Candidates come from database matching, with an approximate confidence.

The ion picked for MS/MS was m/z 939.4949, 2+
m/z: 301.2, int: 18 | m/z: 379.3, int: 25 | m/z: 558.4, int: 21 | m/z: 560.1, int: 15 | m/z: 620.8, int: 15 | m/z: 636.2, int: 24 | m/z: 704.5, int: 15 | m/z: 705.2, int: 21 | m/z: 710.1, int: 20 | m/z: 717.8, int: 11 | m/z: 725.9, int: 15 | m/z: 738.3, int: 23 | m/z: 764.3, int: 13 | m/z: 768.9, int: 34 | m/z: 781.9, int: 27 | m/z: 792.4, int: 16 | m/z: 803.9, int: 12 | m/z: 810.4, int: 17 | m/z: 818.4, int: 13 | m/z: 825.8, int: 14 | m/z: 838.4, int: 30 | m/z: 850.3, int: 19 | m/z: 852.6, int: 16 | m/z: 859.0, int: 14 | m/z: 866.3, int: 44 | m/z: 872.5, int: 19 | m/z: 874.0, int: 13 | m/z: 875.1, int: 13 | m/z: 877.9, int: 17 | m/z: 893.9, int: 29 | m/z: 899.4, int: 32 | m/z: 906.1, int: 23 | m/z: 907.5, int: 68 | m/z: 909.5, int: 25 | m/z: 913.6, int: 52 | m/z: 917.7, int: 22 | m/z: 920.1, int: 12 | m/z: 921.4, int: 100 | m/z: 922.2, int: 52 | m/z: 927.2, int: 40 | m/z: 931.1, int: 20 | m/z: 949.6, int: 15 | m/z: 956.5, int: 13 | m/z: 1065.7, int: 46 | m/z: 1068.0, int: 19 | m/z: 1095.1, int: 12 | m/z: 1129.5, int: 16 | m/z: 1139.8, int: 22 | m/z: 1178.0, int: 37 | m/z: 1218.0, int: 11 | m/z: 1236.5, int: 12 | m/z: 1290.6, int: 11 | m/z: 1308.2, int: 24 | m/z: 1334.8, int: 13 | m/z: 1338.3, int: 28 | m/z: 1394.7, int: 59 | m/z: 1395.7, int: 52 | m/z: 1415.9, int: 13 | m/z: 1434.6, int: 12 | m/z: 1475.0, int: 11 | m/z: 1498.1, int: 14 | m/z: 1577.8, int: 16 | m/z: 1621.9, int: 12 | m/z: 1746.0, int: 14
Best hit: KELISADGVIESTFSPGK
Probability: 0.95
Modifications: none | Chemical formula: C83H136N20O29 | Calculated monoisotopic mass: 1876.9782 Da | Backbone bonds with an ion: 6 of 17 | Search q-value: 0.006 | Measured neutral mass: 1876.975 Da
Ions assigned:
301.2: y3
636.2: y6
852.6: y8
913.6: b9
1236.5: y12
1290.6: y13-NH3
1394.7: y14
1395.7: y14 isotope
1577.8: b15

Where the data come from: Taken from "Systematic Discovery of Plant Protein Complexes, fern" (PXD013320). The sample was sourced from Ceratopteris richardii. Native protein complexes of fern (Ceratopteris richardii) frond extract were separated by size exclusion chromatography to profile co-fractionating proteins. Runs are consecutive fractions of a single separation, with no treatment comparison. The sample: run type: fraction series; material: frond extract; extract: native extract, size exclusion chromatography. The enzyme used for digestion was trypsin. The measurements were made on Orbitrap Fusion. Fragment masses are of low resolution, good to about 0.5 m/z.